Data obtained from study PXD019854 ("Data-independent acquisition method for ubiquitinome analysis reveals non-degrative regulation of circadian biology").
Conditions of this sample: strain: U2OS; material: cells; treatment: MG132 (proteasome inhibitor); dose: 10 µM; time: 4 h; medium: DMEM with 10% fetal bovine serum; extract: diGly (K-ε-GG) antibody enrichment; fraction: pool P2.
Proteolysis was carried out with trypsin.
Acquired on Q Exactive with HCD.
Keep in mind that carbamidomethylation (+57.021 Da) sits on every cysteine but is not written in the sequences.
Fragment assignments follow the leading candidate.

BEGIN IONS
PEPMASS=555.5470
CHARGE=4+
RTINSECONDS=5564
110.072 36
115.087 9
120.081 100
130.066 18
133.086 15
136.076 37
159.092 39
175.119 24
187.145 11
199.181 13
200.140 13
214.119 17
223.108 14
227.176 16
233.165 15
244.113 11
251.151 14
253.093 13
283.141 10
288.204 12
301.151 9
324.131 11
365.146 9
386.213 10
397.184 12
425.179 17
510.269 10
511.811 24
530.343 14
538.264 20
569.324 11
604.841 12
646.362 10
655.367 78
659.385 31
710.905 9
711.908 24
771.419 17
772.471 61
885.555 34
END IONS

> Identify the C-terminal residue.
The residue is arginine (R).

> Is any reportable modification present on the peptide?
Yes, the peptide has a diglycine remnant of ubiquitin on K15.

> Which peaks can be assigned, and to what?
imm H at 110.072 | imm F at 120.081 | imm Y at 136.076 | imm W at 159.092 | y1 at 175.119 | internal LI-CO at 199.181 | b2 at 214.119 | internal LI at 227.176 | internal HL at 251.151 | internal DH at 253.093 | b3-H2O at 283.141 | y2 at 288.204 | b3 at 301.151 | internal ADH at 324.131 | internal NSY at 365.146 | internal TADH at 425.179 | y7^2+ at 511.811 | y3 at 530.343 | y8^2+ at 569.324 | y9^2+ at 604.841 | y10-H2O^2+ at 646.362 | y10^2+ at 655.367 | y4 at 659.385 | y11^2+ at 711.908 | y5 at 772.471 | y6 at 885.555

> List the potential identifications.
* VNSYWFITADHLIEK[GG]LR - near certain

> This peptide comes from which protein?
Adenosine 5'-monophosphoramidase HINT3 (HINT3, Q9NQE9), residues 165 to 181.

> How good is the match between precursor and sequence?
m/z calculated: 555.5456. Resulting error: +2.4 ppm.